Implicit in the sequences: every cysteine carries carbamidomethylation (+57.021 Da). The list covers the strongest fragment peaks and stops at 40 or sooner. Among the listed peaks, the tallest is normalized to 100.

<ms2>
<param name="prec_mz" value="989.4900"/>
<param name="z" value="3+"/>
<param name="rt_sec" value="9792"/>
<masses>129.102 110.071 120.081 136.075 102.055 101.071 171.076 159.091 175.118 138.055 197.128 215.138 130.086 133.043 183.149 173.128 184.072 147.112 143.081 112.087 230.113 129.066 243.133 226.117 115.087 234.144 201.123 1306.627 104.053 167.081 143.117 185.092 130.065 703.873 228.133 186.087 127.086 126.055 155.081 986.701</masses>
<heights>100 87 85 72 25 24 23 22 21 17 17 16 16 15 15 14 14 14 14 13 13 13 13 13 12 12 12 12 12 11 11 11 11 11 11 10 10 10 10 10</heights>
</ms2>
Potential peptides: unidentified

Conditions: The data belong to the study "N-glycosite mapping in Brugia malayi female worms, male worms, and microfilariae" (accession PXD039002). Species of origin: Brugia malayi. Enzyme: trypsin. Spectra were acquired on Q Exactive.